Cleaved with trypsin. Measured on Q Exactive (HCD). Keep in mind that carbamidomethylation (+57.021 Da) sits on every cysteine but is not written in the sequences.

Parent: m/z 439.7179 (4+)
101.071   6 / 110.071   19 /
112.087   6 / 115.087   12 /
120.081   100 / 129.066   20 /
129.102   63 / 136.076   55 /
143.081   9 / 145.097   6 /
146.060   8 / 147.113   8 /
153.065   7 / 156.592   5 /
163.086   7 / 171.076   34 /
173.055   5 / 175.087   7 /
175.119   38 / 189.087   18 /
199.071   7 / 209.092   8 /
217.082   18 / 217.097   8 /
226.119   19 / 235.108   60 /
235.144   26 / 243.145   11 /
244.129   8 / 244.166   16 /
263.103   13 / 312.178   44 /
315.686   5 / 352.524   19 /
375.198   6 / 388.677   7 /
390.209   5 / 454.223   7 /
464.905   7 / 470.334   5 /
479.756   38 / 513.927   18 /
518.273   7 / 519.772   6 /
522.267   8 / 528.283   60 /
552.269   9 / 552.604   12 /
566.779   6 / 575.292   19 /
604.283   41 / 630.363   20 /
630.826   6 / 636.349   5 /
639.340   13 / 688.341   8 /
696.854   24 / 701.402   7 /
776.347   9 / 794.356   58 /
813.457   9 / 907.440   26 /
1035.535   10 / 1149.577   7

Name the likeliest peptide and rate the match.
1. TDFDKNKIW(kyn)YEHR (0.90)

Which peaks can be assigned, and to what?
110.07 immonium H | 112.09 immonium R-NH3 | 120.08 immonium F | 136.08 immonium Y | 156.59 y2²⁺ | 175.12 y1 | 189.09 a2 | 199.07 b2-H2O | 217.08 b2 | 235.11 internal-DF-CO | 243.15 internal-KN | 244.13 internal-DK | 263.10 internal-DF | 312.18 y2 | 388.68 y5-H2O²⁺ | 454.22 y6²⁺ | 464.91 y10³⁺ | 513.93 y11³⁺ | 518.27 y7²⁺ | 552.27 y12³⁺ | 552.60 y12³⁺ iso1 | 566.78 y8-NH3²⁺ | 575.29 y8²⁺ | 604.28 y4 | 630.83 y9-NH3²⁺ | 639.34 y9²⁺ | 688.34 y10-NH3²⁺ | 696.85 y10²⁺ | 776.35 y5-H2O | 794.36 y5 | 907.44 y6 | 1035.54 y7 | 1149.58 y8

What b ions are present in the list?
b2.

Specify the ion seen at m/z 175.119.
For m/z 175.119, the assignment is y1: the last residue (R), charge 1+.

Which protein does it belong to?
Isocitrate dehydrogenase [NADP], mitochondrial (IDH2, P48735), residues 276 to 288.

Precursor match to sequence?
Calculation gives m/z 439.7167, hence an error of +2.8 ppm.